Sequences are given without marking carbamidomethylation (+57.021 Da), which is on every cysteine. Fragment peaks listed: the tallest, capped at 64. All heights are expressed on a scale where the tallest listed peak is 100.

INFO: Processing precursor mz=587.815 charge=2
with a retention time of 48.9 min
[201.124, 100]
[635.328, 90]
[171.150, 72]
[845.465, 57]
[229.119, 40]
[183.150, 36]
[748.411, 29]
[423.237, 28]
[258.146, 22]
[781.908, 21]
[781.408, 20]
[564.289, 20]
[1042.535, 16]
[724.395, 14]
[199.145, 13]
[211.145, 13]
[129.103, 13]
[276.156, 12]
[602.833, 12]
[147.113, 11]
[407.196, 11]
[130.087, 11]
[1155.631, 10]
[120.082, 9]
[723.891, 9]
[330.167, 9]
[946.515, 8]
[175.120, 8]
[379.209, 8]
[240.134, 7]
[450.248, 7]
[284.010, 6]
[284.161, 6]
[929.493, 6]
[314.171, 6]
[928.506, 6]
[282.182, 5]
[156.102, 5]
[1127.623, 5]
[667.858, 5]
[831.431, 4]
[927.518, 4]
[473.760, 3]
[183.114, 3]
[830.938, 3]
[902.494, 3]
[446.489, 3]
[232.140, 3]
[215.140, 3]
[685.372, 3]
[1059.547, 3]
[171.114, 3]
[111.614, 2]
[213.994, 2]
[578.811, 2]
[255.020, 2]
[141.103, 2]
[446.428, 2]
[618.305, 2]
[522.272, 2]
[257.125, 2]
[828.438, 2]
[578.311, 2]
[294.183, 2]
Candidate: DITPIANAFGR
Match confidence: very strong
Other contenders: none
Modified residues: none; Chemical formula: C52H83N15O16; Theoretical neutral mass: 1173.6142 Da; Protein: Cytochrome P450 2C18 (CYP2C18, P33260); Taxon: Homo sapiens; Precursor neutral mass: 1173.615 Da
Ion assignments: y1 at 175.12 | y2 at 232.14 | y3 at 379.21 | y4 at 450.25 | y5 at 564.29 | y6 at 635.33 | y7 at 748.41 | y8 at 845.47 | y8^2+ at 423.24 | y9 at 946.52 | y9^2+ at 473.76 | b2 at 229.12 | b3 at 330.17 | y6-NH3 at 618.31 | y8-NH3 at 828.44 | y9-H2O at 928.51 | y9-NH3 at 929.49 | a2 at 201.12 | prec-H2O^2+ at 578.81 | PI-CO internal at 183.15 | PI internal at 211.15 | IT internal at 215.14 | ANA internal at 257.13 | PIA internal at 282.18 | imm F at 120.08

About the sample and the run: The sample was obtained from Homo sapiens. The fragments were produced by HCD.